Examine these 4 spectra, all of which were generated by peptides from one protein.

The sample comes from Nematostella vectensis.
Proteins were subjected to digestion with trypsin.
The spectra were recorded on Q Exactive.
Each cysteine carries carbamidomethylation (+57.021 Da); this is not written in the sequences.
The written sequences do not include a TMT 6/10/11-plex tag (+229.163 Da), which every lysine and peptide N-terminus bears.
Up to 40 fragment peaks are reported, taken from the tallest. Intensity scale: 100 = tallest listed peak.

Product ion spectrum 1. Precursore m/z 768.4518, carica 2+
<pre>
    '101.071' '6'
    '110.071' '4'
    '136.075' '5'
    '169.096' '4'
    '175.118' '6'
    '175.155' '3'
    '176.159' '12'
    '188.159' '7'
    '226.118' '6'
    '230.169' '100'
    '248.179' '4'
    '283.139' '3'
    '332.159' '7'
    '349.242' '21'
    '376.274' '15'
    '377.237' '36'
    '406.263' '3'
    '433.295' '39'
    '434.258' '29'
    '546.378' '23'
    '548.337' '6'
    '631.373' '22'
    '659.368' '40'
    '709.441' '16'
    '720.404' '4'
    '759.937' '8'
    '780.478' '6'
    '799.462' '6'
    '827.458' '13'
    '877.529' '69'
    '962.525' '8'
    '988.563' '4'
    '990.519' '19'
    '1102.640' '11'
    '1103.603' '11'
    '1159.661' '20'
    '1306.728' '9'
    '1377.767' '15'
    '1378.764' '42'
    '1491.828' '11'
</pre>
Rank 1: FGPQPAYIGK
How sure: very strong
Annotation:
376.274 → y1
433.295 → y2
546.378 → y3
709.441 → y4
780.478 → y5
877.529 → y6
1102.640 → y8
1159.661 → y9
377.237 → b1
434.258 → b2
659.368 → b4
827.458 → b6
990.519 → b7
1103.603 → b8
988.563 → y7-NH3
349.242 → a1
406.263 → a2
631.373 → a4
799.462 → a6
962.525 → a7
759.937 → prec-NH3++
169.096 → int PA
226.118 → int PQ
283.139 → int GPQ
332.159 → int PAY
101.071 → imm. Q
136.075 → imm. Y
230.169 → intact tag

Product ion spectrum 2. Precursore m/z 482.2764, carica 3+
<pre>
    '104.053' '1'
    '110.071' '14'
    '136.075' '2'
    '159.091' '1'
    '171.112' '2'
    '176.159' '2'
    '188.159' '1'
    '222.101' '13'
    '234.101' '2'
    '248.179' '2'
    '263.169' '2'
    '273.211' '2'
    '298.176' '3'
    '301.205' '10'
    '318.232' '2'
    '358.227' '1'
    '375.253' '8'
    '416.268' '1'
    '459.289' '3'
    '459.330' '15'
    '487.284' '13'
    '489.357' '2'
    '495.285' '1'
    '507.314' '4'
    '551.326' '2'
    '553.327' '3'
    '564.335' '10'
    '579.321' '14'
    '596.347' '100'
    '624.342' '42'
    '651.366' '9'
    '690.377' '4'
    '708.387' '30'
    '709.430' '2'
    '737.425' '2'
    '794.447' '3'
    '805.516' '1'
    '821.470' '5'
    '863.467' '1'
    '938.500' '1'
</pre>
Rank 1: AWHLGSGMK
How sure: very strong
Annotation:
507.314 → y2
564.335 → y3
651.366 → y4
708.387 → y5
821.470 → y6
301.205 → b1
487.284 → b2
624.342 → b3
737.425 → b4
794.447 → b5
938.500 → b7
690.377 → y5-H2O
863.467 → b6-H2O
273.211 → a1
459.289 → a2
596.347 → a3
709.430 → a4
171.112 → int LG
104.053 → imm. M
110.071 → imm. H
159.091 → imm. W

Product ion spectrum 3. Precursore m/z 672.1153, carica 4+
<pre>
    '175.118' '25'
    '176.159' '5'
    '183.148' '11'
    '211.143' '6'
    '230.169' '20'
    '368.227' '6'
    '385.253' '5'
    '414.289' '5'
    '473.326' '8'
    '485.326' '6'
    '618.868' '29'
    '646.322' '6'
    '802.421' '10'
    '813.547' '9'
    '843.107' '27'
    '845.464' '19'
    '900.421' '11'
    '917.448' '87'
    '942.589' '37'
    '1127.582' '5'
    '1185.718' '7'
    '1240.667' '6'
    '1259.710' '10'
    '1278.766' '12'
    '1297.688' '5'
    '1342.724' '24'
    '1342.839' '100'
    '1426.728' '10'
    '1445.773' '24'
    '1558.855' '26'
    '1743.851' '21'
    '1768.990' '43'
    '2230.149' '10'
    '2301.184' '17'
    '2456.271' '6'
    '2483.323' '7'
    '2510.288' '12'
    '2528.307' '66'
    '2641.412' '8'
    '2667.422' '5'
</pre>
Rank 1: EASERDPILGETTDEKAPLR
How sure: very strong
Annotation:
175.118 → y1
385.253 → y3
813.547 → y5
942.589 → y6
1259.710 → y9
1445.773 → y11
1558.855 → y12
1768.990 → y14
646.322 → b4
802.421 → b5
917.448 → b6
1127.582 → b8
1240.667 → b9
1297.688 → b10
1426.728 → b11
1743.851 → b14
2230.149 → b16
2301.184 → b17
368.227 → y3-NH3
900.421 → b6-NH3
183.148 → int PI-CO
211.143 → int PI
230.169 → intact tag

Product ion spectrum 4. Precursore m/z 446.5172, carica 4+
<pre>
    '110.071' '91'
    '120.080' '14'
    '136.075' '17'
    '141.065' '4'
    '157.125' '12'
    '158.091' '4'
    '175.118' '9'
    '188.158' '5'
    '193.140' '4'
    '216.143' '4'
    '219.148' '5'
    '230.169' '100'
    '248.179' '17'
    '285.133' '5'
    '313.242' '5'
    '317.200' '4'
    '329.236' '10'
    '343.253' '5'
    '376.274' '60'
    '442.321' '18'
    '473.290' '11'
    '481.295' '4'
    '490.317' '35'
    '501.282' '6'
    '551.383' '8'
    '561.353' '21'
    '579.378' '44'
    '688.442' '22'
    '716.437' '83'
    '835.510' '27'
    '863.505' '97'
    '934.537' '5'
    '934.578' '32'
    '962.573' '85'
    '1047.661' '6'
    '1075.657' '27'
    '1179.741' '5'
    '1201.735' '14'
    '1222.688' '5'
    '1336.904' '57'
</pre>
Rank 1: VLHHFVLM(+15.99)ANK
How sure: very strong
Annotation:
376.274 → y1
490.317 → y2
561.353 → y3
329.236 → b1
442.321 → b2
579.378 → b3
716.437 → b4
863.505 → b5
962.573 → b6
1075.657 → b7
1222.688 → b8
473.290 → y2-NH3
551.383 → a3
688.442 → a4
835.510 → a5
934.578 → a6
1047.661 → a7
285.133 → int HF
110.071 → imm. H
120.080 → imm. F
230.169 → intact tag

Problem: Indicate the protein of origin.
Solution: Sodium/calcium exchanger membrane region domain-containing protein (NEMVEDRAFT_v1g214543, A7SMH8).

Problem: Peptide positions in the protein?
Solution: FGPQPAYIGK (222-231), VLHHFVLMANK (274-284), AWHLGSGMK (315-323), EASERDPILGETTDEKAPLR (326-345).

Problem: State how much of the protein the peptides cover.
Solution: The protein has 997 residues and they cover 50 of them (5%).